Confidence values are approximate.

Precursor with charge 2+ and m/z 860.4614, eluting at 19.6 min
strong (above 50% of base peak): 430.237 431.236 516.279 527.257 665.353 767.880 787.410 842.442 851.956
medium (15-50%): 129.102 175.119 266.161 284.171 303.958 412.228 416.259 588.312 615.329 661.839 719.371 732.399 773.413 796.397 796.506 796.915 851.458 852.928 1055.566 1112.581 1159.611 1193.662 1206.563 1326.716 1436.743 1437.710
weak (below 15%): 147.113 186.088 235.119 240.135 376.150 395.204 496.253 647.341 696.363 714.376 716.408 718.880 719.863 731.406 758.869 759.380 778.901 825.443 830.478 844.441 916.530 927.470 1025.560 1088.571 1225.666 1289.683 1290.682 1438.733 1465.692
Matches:
1. APSRN(deam)GMVLKPHFHK, 98%
Mods: deamidation on N5; Elemental formula: C77H122N24O19S; Calculated monoisotopic mass: 1718.9039 Da; Explained intensity: 38%; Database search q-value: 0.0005; Source protein: Large ribosomal subunit protein eL13 (RPL13, P26373); Position in protein: 2-16; Organism: Homo sapiens; Observed mass: 1718.908 Da
Assignments: y1-H2O (129.102), y1 (147.113), y2-H2O (266.161), y2 (284.171), b4-NH3 (395.204), b4 (412.228), y3 (431.236), b5 (527.257), y5 (665.353), b13^2 (718.880), b14-NH3^2 (778.901), b14^2 (787.410), prec-H2O^2 (851.458), prec-NH3^2 (851.956), b9 (927.470), b10 (1055.566), y10 (1193.662), b12 (1289.683), b12 13C (1290.682), b13 (1436.743)

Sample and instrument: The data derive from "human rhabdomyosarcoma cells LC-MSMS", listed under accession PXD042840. Taxonomy: Homo sapiens. Sample details: strain: RD cell line; EV-A71 strain H; material: cells; medium: DMEM with 2% FBS; treatment: EV-A71 infection + vehicle (PBS); dose: MOI 0.01; time: 24 h. Cleavage enzyme: trypsin. Instrument and fragmentation method: Q Exactive HF, HCD.